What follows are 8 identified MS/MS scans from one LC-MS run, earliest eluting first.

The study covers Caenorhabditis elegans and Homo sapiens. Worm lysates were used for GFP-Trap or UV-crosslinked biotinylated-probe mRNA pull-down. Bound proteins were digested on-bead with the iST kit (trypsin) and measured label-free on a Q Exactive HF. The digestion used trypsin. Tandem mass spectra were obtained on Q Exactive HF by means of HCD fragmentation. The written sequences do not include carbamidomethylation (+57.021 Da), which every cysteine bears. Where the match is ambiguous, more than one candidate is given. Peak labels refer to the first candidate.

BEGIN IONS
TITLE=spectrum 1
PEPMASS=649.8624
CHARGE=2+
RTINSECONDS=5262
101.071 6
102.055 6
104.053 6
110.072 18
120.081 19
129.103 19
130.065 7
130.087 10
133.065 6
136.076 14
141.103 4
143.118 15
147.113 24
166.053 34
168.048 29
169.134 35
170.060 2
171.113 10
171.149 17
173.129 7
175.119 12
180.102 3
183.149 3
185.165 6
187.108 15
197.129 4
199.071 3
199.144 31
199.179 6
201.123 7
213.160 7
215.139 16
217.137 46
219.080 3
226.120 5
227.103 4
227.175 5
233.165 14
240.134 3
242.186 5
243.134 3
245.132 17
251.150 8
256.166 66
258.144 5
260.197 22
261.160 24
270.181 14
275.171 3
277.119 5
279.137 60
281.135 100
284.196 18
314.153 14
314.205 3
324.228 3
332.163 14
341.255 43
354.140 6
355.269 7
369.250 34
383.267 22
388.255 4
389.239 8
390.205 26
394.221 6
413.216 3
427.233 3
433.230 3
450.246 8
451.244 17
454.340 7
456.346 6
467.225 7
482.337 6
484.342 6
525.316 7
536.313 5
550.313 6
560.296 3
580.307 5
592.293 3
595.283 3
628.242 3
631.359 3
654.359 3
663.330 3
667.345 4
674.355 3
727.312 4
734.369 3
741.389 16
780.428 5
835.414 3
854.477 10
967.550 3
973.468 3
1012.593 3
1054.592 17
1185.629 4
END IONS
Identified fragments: 147.113 is y1 +K, 275.171 is y2 +Q, 388.255 is y3 +L, 525.316 is y4 +H, 654.359 is y5 +E, 741.389 is y6 +S, 854.477 is y7 +I, 967.550 is y8 +L, 1054.592 is y9 +S, 1185.629 is y10 +M, 245.132 is b2 +IM, 332.163 is b3 +S, 129.103 is y1-H2O, 130.087 is y1-NH3, 258.144 is y2-NH3, 314.153 is b3-H2O, 427.233 is b4-H2O, 217.137 is a2, 101.071 is Q immonium, 102.055 is E immonium, 104.053 is M immonium, 110.072 is H immonium
Match: IMSLISEHLQK
ID confidence: 99%
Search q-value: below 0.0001

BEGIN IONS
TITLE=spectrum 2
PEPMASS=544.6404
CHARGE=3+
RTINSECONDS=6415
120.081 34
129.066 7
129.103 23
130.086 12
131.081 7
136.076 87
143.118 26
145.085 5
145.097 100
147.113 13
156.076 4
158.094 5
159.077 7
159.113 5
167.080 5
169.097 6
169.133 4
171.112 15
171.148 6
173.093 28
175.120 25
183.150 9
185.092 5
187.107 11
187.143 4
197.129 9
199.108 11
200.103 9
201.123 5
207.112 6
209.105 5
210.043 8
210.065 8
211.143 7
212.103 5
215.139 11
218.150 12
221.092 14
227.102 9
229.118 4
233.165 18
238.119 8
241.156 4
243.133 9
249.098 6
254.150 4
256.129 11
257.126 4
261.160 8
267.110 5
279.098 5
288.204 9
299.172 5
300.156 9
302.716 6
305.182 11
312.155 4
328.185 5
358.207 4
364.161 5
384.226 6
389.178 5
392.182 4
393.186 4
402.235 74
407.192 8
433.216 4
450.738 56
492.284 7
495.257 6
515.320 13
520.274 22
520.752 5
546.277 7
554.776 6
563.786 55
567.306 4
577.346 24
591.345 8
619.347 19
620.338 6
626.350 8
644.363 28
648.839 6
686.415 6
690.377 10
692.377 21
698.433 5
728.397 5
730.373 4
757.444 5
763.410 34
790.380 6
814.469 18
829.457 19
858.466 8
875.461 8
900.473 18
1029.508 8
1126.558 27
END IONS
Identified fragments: 147.113 is y1 +K, 218.150 is y2 +A, 305.182 is y3 +S, 402.235 is y4 +P, 515.320 is y5 +L, 644.363 is y6 +E, 757.444 is y7 +I, 814.469 is y8 +G, 407.192 is b3 +KYD, 520.274 is b4 +I, 619.347 is b5 +V, 690.377 is b6 +A, 875.461 is b8 +QG, 129.103 is y1-H2O, 130.086 is y1-NH3, 201.123 is y2-NH3, 384.226 is y4-H2O, 626.350 is y6-H2O, 389.178 is b3-H2O, 492.284 is a4, 238.119 is int(PSA-H2O), 256.129 is int(PSA), 257.126 is int(AQG), 299.172 is int(VAQ), 300.156 is int(GIE), 328.185 is int(DIV), 392.182 is int(YDI), 136.076 is Y immonium
Match: KYDIVAQGIELPSAK
ID confidence: 99%
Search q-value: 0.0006
Protein: Amidase domain-containing protein (CELE_Y53F4B.18, Q9NAB7)
Protein's organism: Caenorhabditis elegans
Looks chimeric with: TAYGLPEHADAFALR (3+), giving 173.093 is b2, 175.120 is y1, 288.204 is y2, 577.346 is y5, 692.377 is y6, 763.410 is y7, 900.473 is y8, 1029.508 is y9, 1126.558 is y10

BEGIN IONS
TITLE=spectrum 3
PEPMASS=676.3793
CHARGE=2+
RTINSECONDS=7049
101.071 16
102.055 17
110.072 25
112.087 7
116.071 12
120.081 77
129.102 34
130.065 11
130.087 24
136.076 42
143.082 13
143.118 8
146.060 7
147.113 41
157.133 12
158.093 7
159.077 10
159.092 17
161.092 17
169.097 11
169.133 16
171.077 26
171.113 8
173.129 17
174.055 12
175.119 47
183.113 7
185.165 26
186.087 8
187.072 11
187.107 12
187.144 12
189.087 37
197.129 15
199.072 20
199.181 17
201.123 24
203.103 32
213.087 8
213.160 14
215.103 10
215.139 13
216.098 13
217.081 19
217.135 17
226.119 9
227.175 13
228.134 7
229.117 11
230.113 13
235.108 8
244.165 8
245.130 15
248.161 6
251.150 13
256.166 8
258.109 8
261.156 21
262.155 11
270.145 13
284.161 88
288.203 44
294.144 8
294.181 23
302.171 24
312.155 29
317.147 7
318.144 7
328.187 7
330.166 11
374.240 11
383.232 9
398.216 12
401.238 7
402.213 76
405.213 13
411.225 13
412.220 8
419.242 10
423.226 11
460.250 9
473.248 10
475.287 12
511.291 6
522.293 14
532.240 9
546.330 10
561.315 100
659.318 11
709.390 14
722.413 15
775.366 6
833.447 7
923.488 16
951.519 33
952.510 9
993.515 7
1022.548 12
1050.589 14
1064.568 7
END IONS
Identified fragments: 147.113 is y1 +K, 294.181 is y2 +F, 423.226 is y3 +E, 522.293 is y4 +V, 722.413 is y6 +SI, 951.519 is y8 +TQ, 1050.589 is y9 +V, 189.087 is b2 +ST, 302.171 is b3 +L, 401.238 is b4 +V, 129.102 is y1-H2O, 130.087 is y1-NH3, 405.213 is y3-H2O, 833.447 is y7-NH3, 171.077 is b2-H2O, 284.161 is b3-H2O, 383.232 is b4-H2O, 161.092 is a2, 317.147 is int(TQS), 101.071 is Q immonium, 102.055 is E immonium, 120.081 is F immonium
Match: STLVTQSIVEFK
ID confidence: 99%
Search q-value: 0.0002
Protein: Tropomodulin (unc-94, O01479)
Protein's organism: Caenorhabditis elegans
Looks chimeric with: ESIVDVYATINK (2+), giving 217.081 is b2, 261.156 is y2, 330.166 is b3, 374.240 is y3, 475.287 is y4, 709.390 is y6, 923.488 is y8, 1022.548 is y9

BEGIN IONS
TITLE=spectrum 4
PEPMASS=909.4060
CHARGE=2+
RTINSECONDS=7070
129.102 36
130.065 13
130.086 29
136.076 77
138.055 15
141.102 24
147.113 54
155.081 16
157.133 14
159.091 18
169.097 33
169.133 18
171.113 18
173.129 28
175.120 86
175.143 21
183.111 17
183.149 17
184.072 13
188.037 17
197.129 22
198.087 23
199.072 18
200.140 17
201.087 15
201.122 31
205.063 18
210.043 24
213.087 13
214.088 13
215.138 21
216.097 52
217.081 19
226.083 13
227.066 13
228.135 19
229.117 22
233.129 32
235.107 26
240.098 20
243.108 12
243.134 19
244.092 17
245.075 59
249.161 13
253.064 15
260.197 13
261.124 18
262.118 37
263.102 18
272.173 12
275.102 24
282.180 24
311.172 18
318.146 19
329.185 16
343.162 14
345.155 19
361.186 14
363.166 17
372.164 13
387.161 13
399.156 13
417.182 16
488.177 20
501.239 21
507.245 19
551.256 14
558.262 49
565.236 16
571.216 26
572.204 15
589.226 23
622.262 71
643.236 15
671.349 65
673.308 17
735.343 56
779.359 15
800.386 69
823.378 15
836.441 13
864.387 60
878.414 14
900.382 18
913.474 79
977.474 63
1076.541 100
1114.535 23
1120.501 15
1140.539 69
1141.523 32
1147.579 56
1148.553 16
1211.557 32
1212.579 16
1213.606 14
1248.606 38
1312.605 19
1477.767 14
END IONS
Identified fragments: 175.120 is y1 +R, 361.186 is y3 +GE, 565.236 is y5 +GM[+15.9949], 622.262 is y6 +G, 735.343 is y7 +L, 864.387 is y8 +E, 977.474 is y9 +L, 1140.539 is y10 +Y, 1211.557 is y11 +A, 1312.605 is y12 +T, 245.075 is b2 +ED, 501.239 is y5-CH4SO, 558.262 is y6-CH4SO, 671.349 is y7-CH4SO, 800.386 is y8-CH4SO, 913.474 is y9-CH4SO, 1076.541 is y10-CH4SO, 1147.579 is y11-CH4SO, 227.066 is b2-H2O, 488.177 is b4-H2O, 589.226 is b5-H2O, 217.081 is a2, 900.382 is parent-H2O²⁺, 228.135 is int(LGG), 345.155 is int(FNT-H2O), 363.166 is int(FNT), 136.076 is Y immonium
Match: EDFNTAYLELGGM[+15.9949]GER
ID confidence: 99%
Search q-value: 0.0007
Protein: Sodium/potassium-transporting ATPase subunit alpha (eat-6, Q27461)
Protein's organism: Caenorhabditis elegans

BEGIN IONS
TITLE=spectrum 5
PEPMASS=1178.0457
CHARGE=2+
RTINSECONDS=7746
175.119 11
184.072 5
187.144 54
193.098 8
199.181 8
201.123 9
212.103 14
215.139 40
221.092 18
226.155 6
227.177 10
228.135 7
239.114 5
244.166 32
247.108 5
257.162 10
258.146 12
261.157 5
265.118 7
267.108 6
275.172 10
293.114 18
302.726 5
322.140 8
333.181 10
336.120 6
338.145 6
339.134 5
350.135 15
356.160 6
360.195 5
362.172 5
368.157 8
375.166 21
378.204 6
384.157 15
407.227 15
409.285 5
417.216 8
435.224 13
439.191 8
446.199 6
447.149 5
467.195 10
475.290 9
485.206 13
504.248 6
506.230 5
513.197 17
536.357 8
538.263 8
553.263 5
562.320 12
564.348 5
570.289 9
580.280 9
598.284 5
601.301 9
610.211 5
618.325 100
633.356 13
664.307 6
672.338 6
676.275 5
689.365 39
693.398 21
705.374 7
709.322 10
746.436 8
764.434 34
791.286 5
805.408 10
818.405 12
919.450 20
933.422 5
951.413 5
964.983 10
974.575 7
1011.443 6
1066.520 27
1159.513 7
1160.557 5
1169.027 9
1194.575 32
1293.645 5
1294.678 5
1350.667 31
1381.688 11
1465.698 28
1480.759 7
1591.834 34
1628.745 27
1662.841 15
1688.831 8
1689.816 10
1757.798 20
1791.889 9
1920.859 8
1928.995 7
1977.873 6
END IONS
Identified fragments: 244.166 is y2 +PK, 407.227 is y3 +Y, 618.325 is y5 +PN, 689.365 is y6 +A, 818.405 is y7 +E, 919.450 is y8 +T, 1066.520 is y9 +F, 1194.575 is y10 +Q, 1293.645 is y11 +V, 1350.667 is y12 +G, 1465.698 is y13 +D, 1628.745 is y14 +Y, 1757.798 is y15 +E, 1920.859 is y16 +Y, 1977.873 is y17 +G, 215.139 is b2 +TI, 378.204 is b3 +Y, 435.224 is b4 +G, 598.284 is b5 +Y, 226.155 is y2-H2O, 504.248 is y4-NH3, 601.301 is y5-NH3, 672.338 is y6-NH3, 360.195 is b3-H2O, 417.216 is b4-H2O, 580.280 is b5-H2O, 709.322 is b6-H2O, 187.144 is a2, 570.289 is a5, 1169.027 is parent-H2O²⁺, 193.098 is int(YG-CO), 212.103 is int(PN), 221.092 is int(YG), 228.135 is int(VQ), 265.118 is int(YE-CO), 293.114 is int(YE), 336.120 is int(YDG), 350.135 is int(GYE), 375.166 is int(PNY), 384.157 is int(YGY), 446.199 is int(APNY), 513.197 is int(YGYE)
Match: TIYGYEYDGVQFTEAPNYPK
ID confidence: 99%
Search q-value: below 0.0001
Protein: Peptidase metallopeptidase domain-containing protein (zmp-4, Q23227)
Protein's organism: Caenorhabditis elegans

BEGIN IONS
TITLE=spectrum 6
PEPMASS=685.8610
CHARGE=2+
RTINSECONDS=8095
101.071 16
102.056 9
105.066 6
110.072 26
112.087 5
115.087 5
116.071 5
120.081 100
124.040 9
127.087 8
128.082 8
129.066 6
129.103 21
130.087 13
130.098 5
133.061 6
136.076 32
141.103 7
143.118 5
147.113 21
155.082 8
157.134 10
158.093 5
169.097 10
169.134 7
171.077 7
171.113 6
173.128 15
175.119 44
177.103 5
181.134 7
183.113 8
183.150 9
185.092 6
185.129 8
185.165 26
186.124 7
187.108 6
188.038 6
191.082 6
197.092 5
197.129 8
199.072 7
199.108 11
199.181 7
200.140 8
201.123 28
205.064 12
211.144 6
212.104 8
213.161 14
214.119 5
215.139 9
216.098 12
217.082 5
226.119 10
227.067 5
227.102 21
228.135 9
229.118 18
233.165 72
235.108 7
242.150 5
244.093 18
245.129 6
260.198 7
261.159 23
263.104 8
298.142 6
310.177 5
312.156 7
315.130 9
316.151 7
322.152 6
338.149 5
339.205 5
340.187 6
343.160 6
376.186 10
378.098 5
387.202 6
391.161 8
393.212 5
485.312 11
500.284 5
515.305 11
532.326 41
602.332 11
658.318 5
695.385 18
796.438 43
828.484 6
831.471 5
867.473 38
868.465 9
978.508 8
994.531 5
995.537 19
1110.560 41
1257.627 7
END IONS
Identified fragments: 175.119 is y1 +R, 532.326 is y4 +PFI, 695.385 is y5 +Y, 796.438 is y6 +T, 867.473 is y7 +A, 995.537 is y8 +Q, 1110.560 is y9 +D, 1257.627 is y10 +F, 261.159 is b2 +LF, 376.186 is b3 +D, 158.093 is y1-NH3, 978.508 is y8-NH3, 658.318 is b6-H2O, 233.165 is a2, 216.098 is int(DQ-CO), 235.108 is int(FD-CO), 244.093 is int(DQ), 245.129 is int(PF), 263.104 is int(FD), 315.130 is int(DQA), 391.161 is int(FDQ), 101.071 is Q immonium, 112.087 is R-NH3 immonium, 120.081 is F immonium, 136.076 is Y immonium
Match: LFDQATYPFIR
ID confidence: 99%
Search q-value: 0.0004
Protein: Probable cyclin-dependent kinase 9 (cdk-9, Q9TVL3)
Protein's organism: Caenorhabditis elegans

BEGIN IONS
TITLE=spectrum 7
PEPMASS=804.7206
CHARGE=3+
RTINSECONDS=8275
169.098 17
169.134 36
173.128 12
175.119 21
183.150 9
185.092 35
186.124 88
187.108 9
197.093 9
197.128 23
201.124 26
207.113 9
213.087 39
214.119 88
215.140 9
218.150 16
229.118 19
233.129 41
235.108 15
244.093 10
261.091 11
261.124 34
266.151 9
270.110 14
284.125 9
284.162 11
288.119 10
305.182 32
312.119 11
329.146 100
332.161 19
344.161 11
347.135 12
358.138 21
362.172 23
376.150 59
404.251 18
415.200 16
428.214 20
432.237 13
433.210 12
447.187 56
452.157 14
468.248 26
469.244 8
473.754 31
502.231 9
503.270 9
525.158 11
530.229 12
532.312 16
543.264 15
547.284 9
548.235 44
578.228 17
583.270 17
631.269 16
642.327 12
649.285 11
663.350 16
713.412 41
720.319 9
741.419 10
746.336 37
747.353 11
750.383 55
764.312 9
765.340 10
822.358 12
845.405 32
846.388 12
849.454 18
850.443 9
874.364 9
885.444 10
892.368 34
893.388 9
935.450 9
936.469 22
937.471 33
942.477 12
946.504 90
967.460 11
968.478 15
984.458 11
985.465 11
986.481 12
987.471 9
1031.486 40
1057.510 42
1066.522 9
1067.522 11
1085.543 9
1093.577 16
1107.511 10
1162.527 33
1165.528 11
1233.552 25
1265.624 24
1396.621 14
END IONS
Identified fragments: 218.150 is y2 +AK, 305.182 is y3 +S, 404.251 is y4 +V, 532.312 is y5 +Q, 663.350 is y6 +M, 750.383 is y7 +S, 849.454 is y8 +V, 946.504 is y9 +P, 473.754 is y9²⁺, 1093.577 is y10 +F, 547.284 is y10²⁺, 1265.624 is y12 +GD, 214.119 is b2 +NV, 329.146 is b3 +D, 428.214 is b4 +V, 201.124 is y2-NH3, 984.458 is y19-NH3²⁺, 197.093 is b2-NH3, 312.119 is b3-NH3, 186.124 is a2, 244.093 is int(AGD), 266.151 is int(PVS-H2O), 270.110 is int(TAD-H2O), 284.162 is int(PVS), 288.119 is int(TAD), 344.161 is int(PYT-H2O), 362.172 is int(PYT), 415.200 is int(PVSM), 433.210 is int(PYTA), 543.264 is int(PVSMQ), 548.235 is int(PYTAD), 642.327 is int(PVSMQV), 649.285 is int(PYTADT)
Match: NVDVPYTADTAGDFPVSMQVSAK
ID confidence: 99%
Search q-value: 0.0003
Protein: Probable clathrin heavy chain 1 (chc-1, P34574)
Protein's organism: Caenorhabditis elegans

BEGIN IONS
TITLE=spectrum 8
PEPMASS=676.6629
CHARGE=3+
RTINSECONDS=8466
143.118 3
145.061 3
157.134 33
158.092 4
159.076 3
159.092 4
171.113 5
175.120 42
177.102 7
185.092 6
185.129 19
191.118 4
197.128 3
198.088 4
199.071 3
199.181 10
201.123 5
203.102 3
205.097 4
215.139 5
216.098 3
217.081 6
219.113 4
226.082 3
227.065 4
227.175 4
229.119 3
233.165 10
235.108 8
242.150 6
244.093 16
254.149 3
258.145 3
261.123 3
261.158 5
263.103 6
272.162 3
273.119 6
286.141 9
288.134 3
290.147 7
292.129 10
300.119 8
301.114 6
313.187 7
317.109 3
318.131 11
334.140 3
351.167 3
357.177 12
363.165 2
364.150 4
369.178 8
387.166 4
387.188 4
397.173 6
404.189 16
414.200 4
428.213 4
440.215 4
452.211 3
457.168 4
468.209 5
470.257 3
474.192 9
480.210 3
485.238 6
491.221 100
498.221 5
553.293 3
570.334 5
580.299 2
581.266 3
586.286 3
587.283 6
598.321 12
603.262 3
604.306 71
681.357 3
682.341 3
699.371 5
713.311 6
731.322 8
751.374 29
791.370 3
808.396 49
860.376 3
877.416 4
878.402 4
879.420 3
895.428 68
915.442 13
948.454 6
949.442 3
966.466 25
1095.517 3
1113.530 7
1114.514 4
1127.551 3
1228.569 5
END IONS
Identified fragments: 175.120 is y1 +R, 290.147 is y2 +D, 404.189 is y3 +N, 491.221 is y4 +S, 604.306 is y5 +I, 751.374 is y6 +F, 808.396 is y7 +G, 895.428 is y8 +S, 966.466 is y9 +A, 1113.530 is y10 +F, 1228.569 is y11 +D, 185.129 is b2 +AL, 313.187 is b3 +Q, 428.213 is b4 +D, 485.238 is b5 +G, 598.321 is b6 +L, 699.371 is b7 +T, 915.442 is b9 +TD, 158.092 is y1-NH3, 273.119 is y2-NH3, 387.166 is y3-NH3, 474.192 is y4-NH3, 587.283 is y5-NH3, 791.370 is y7-NH3, 877.416 is y8-H2O, 878.402 is y8-NH3, 948.454 is y9-H2O, 949.442 is y9-NH3, 1095.517 is y10-H2O, 468.209 is b5-NH3, 681.357 is b7-H2O, 682.341 is b7-NH3, 157.134 is a2, 143.118 is int(GL-CO), 145.061 is int(SG), 159.076 is int(AS), 171.113 is int(GL), 177.102 is int(GF-CO), 185.092 is int(TT-H2O), 191.118 is int(FA-CO), 197.128 is int(LT-H2O), 198.088 is int(ASG-H2O), 199.071 is int(TD-H2O), 201.123 is int(IS), 203.102 is int(TT), 205.097 is int(GF), 215.139 is int(LT), 216.098 is int(ASG), 217.081 is int(TD), 219.113 is int(FA), 233.165 is int(FI-CO), 235.108 is int(DF-CO), 242.150 is int(LQ), 244.093 is int(QD), 254.149 is int(GLT-H2O), 261.158 is int(FI), 263.103 is int(DF), 272.162 is int(GLT), 286.141 is int(DGL), 292.129 is int(SGF), 300.119 is int(TTD-H2O), 301.114 is int(QDG), 317.109 is int(SND), 318.131 is int(TTD), 334.140 is int(DFA), 357.177 is int(LQD), 363.165 is int(FASG), 364.150 is int(TDF), 387.188 is int(DGLT), 414.200 is int(LQDG)
Match: ALQDGLTTDFASGFISNDR
ID confidence: 99%
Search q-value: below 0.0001
Protein: Secreted protein (CELE_ZC373.2, Q23258)
Protein's organism: Caenorhabditis elegans